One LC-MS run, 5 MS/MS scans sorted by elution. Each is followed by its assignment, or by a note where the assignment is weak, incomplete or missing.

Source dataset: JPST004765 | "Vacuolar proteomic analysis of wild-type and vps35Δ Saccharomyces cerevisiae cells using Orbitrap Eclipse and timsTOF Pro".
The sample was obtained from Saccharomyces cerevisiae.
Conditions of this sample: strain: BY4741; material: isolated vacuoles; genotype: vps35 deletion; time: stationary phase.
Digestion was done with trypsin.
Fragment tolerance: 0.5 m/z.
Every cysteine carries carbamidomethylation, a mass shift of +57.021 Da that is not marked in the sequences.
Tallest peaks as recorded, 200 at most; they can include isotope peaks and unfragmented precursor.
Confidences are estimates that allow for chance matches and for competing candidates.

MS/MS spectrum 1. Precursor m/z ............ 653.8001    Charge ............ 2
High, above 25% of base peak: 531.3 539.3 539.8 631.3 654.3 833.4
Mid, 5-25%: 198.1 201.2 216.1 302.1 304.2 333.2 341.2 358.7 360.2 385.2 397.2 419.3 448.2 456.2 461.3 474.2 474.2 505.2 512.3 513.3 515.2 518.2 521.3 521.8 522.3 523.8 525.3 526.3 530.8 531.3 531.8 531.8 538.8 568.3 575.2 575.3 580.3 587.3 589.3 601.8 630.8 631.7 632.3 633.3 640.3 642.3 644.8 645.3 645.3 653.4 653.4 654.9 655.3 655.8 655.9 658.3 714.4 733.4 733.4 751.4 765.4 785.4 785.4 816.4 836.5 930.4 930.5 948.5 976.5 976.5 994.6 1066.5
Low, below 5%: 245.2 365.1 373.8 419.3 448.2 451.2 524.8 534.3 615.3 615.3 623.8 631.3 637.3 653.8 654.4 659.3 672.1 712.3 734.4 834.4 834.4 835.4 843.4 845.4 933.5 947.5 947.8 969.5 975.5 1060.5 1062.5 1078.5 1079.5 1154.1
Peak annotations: none made
Candidate sequences: unknown

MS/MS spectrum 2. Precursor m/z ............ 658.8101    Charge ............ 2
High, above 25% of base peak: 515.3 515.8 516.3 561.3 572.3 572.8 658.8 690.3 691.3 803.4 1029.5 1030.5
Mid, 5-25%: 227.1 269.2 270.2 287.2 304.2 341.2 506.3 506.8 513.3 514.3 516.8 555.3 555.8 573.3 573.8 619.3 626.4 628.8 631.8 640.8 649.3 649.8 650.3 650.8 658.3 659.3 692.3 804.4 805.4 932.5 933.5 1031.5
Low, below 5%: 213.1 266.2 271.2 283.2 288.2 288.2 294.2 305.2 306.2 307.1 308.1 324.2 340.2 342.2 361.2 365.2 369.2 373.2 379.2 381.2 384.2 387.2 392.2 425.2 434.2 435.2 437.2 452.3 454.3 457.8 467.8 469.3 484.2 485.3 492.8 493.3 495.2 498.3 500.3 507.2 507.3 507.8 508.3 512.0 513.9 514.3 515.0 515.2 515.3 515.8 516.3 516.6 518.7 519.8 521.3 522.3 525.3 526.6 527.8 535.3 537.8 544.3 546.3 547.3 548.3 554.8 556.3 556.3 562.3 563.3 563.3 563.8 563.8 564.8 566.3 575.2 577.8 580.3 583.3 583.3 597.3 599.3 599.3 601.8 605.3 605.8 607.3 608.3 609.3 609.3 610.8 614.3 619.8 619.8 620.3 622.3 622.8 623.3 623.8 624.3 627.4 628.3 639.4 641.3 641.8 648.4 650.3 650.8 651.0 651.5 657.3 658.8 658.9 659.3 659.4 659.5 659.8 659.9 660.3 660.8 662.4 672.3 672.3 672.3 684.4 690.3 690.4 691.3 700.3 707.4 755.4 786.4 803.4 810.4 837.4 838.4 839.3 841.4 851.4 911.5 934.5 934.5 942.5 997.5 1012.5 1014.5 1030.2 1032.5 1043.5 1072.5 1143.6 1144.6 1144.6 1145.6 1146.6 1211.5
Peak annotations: none made
Candidate sequences: no confident match

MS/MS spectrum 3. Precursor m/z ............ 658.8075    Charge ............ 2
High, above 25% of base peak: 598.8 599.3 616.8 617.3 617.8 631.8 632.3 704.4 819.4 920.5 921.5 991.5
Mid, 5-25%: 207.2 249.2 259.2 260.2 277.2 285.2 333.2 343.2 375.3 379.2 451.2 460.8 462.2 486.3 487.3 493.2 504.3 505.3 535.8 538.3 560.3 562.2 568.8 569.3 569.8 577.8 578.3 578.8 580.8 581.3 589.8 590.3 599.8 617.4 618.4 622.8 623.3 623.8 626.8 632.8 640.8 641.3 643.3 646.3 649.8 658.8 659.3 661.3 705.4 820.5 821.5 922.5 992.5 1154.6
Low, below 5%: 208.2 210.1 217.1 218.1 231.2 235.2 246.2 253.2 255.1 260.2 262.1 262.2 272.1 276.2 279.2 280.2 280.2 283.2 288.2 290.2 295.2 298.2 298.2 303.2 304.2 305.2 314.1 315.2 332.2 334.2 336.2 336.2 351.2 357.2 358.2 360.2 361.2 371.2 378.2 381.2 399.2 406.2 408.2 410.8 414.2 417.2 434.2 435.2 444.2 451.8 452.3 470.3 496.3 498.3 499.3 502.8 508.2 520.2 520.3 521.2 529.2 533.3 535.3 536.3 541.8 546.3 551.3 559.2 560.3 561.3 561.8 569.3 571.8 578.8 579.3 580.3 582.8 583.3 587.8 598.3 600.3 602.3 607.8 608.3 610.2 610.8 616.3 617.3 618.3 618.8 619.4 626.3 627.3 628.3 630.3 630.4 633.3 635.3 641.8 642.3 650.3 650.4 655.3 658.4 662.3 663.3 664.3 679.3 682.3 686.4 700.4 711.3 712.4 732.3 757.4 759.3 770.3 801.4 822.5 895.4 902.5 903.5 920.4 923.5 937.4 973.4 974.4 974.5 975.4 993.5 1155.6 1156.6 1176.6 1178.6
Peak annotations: none made
Candidate sequences: no confident match

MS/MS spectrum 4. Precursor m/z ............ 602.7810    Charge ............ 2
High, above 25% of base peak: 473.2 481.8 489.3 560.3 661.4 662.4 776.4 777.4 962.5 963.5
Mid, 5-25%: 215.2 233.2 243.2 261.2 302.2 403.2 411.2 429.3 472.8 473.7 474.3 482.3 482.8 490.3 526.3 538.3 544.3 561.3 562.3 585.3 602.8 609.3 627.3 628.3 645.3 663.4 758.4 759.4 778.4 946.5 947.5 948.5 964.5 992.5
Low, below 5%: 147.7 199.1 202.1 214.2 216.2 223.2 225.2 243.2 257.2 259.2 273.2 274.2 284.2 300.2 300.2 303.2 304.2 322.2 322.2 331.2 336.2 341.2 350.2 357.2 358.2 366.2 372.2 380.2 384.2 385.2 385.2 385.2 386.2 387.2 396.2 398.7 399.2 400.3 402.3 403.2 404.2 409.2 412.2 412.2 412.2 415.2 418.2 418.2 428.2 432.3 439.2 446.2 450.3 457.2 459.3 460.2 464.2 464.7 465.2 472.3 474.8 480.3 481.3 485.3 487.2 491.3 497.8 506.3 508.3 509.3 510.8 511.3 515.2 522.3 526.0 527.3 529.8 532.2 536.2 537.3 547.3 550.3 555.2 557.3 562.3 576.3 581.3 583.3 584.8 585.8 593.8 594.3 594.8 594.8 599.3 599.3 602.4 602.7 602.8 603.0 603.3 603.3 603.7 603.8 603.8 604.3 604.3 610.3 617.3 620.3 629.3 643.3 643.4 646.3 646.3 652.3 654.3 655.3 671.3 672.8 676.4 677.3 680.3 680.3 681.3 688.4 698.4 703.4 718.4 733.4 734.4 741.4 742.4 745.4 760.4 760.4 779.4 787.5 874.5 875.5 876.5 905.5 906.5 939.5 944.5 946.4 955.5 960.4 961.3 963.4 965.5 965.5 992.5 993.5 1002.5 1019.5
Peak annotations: none made
Candidate sequences: no confident match

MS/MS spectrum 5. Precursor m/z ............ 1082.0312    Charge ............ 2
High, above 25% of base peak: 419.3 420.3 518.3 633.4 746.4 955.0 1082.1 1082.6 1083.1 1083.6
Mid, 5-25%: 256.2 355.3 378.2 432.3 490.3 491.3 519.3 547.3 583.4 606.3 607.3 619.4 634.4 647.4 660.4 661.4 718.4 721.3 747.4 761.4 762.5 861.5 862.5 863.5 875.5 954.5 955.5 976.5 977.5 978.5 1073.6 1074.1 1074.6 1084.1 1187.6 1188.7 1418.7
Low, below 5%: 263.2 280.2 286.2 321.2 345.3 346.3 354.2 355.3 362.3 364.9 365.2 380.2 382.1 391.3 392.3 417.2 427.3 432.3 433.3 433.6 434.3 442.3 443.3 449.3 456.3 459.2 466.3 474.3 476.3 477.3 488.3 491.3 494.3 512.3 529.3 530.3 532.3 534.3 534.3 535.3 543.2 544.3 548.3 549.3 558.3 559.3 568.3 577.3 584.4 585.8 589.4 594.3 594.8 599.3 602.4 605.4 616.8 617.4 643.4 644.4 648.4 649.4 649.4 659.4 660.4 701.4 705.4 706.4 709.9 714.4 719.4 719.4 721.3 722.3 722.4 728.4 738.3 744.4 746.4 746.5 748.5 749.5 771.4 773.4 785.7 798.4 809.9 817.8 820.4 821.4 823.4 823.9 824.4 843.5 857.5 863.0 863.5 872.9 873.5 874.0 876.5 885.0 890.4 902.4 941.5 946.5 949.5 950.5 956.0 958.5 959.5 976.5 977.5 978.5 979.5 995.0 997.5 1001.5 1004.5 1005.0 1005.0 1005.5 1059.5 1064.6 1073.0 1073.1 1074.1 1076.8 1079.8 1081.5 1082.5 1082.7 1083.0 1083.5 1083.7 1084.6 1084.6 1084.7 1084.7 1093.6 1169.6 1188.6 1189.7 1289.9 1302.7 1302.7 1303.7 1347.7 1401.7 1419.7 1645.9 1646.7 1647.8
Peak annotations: none made
Candidate sequences: none found